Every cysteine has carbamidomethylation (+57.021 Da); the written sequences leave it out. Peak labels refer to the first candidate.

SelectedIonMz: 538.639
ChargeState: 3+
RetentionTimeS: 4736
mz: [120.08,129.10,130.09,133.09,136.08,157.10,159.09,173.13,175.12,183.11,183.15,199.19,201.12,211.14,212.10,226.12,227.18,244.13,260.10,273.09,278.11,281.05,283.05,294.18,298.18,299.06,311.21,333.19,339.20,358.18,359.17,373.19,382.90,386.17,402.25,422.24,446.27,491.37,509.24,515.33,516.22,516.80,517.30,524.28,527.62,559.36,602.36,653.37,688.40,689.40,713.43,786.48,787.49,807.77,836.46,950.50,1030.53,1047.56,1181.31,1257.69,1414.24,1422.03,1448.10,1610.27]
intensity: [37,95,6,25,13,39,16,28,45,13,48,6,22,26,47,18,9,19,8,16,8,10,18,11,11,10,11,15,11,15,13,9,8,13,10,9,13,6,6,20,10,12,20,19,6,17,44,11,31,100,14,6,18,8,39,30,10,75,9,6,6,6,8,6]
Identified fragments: 120.08 imm. F; 129.10 a1; 157.10 b1; 173.13 int(SL-CO); 175.12 y1; 183.11 int(SL-H2O); 183.15 int(LP-CO); 201.12 int(SL); 211.14 int(LP); 212.10 int(PN); 226.12 b2-H2O; 244.13 b2; 298.18 int(SLP); 339.20 b3-H2O; 359.17 int(PNF); 402.25 y3; 422.24 int(PLPN); 515.33 y4; 524.28 y9²⁺; 602.36 y5; 689.40 y6; 836.46 y7; 950.50 y8; 1030.53 y9-NH3; 1047.56 y9; 1257.69 y11
First choice: [Carbamyl]-ISLPLPNFSSLNLR, probability 0.99
PTMs: carbamylation on the N-terminus | Theoretical neutral mass: 1612.8937 Da | Bonds covered: 11 of 13 | Taxon: Homo sapiens | Neutral mass: 1612.895 Da

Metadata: organism=Homo sapiens. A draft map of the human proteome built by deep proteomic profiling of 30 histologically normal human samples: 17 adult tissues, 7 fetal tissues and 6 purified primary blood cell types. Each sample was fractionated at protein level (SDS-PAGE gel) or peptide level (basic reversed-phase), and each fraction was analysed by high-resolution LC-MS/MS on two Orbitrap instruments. Recorded for this sample: clinical group: histologically normal; time: adult; material: CD4+ T cells; extract: basic reversed-phase peptide fractionation; method: basic reversed-phase fractionation, LTQ Orbitrap Elite; fraction: 03. The digestion used trypsin. Frag. method: HCD.